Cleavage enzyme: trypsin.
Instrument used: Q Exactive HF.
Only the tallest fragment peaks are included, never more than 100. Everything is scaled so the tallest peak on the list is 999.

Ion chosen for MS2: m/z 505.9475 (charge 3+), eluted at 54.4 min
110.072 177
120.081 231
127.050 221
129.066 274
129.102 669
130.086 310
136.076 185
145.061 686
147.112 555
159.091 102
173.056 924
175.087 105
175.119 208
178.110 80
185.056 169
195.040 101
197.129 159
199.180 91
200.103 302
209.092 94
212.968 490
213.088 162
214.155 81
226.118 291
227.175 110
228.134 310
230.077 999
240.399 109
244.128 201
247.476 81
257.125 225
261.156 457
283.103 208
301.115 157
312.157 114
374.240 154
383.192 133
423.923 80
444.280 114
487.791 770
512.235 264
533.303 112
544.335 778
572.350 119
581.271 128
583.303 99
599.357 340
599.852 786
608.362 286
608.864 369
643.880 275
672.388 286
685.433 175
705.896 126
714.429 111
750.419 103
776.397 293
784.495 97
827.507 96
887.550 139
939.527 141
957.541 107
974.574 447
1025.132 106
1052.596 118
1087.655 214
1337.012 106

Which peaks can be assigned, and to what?
y1 +K	147.112
y2 +N	261.156
y3 +L	374.240
y7	887.550
y7++	444.280
y8 +S	974.574
y8++	487.791
y9 +L	1087.655
y9++	544.335
y10++ +Q	608.362
y11++ +A	643.880
y12++ +G	672.388
b2 +DG	173.056
b3 +G	230.077
b4 +A	301.115
y1-H2O	129.102
y1-NH3	130.086
y2-NH3	244.128
y8-NH3	957.541
y10-H2O++	599.357
y10-NH3++	599.852
b4-H2O	283.103
a2	145.061
internal GA	129.066
internal LL-CO	199.180
internal AQ	200.103
internal LL	227.175
internal LN	228.134
internal GAQ	257.125
Imm-F	120.081
y10++ 13C	608.864

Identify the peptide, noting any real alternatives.
DGGAQLSFRPLLNK
How sure: almost certain

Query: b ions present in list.
b2, b3 and b4.

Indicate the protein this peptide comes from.
Anoctamin (ANO10, A0AAA9SX05), residues 45 to 58.